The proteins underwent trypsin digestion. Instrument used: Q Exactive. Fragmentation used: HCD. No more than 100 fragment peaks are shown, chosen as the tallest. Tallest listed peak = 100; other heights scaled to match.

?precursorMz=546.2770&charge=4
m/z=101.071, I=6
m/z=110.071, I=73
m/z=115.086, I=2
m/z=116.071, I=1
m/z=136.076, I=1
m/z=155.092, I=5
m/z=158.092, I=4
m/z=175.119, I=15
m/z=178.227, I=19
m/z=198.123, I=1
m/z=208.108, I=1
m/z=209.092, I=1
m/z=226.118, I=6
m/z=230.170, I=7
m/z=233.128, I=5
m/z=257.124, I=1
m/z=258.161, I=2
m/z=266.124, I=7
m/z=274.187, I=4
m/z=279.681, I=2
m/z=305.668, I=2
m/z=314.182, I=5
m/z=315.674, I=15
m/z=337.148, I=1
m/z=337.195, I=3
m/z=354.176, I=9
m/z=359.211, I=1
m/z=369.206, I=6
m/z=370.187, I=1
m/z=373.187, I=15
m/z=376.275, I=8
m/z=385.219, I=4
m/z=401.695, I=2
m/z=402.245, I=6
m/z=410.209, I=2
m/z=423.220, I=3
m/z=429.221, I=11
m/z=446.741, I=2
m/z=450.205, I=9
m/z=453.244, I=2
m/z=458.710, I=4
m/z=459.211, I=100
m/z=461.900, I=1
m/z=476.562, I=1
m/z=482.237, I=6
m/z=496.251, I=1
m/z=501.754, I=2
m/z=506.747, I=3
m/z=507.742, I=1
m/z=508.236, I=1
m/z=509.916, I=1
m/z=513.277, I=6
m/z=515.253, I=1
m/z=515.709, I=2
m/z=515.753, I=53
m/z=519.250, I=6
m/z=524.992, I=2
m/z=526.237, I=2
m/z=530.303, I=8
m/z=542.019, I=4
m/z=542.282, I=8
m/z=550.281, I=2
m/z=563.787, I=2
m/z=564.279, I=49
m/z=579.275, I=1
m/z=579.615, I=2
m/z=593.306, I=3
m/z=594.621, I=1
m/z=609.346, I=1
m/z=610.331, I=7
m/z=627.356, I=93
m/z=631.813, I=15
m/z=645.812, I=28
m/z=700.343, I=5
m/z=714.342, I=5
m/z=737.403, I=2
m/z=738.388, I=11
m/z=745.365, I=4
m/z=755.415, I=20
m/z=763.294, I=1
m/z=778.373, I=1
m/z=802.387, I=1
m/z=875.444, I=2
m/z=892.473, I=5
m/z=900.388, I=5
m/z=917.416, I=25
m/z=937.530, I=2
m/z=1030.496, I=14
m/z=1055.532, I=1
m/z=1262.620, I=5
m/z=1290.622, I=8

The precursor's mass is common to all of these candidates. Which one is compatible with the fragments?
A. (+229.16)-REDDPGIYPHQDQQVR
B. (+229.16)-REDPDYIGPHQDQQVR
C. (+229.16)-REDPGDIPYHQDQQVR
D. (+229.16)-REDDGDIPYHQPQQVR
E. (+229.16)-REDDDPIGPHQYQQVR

(+229.16)-REDDGDIPYHQPQQVR, listed as D. Totals of matched b and y ions: 8 for A, 6 for B, 6 for C, 27 for D and 10 for E.

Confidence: 99%
Fragment assignments:
b(6)(2+) 459.211
y(5) 627.356
H immonium 110.071
b(7)(2+) 515.753
b(8)(2+) 564.279
b(9)(2+) 645.812
b(6) 917.416
y(6) 755.415
y(1) 175.119
b(4)(2+) 373.187
b(3)(2+) 315.674
b(7) 1030.496
y(6)-NH3 738.388
int QPQ 354.176
b(6)-H2O(2+) 450.205
y(4) 530.303
b(9) 1290.622
int HQ 266.124
y(5)-NH3 610.331
tag ion 230.170
Q immonium 101.071
int QP 226.118
y(4)-NH3 513.277
int QPQQ 482.237
b(11)(3+) 519.250
y(3) 402.245
y(7) 892.473
b(6)-NH3 900.388
a(9) 1262.620
y(5)(2+) 314.182
b(10)(2+) 714.342
b(4) 745.365
p-NH3(4+) 542.019
y(2) 274.187
y(1)-NH3 158.092
y(3)-NH3 385.219
b(7)-H2O(2+) 506.747
y(5)-NH3(2+) 305.668
int PQQV 453.244
b(2)(2+) 258.161
y(7)(2+) 446.741
b(5)(2+) 401.695
y(7)-NH3 875.444
int PYHQ 526.237
int QQ 257.124
y(8) 1055.532
b(11)(2+) 778.373
b(10)(3+) 476.562
int QP-CO 198.123
Y immonium 136.076
b(5) 802.387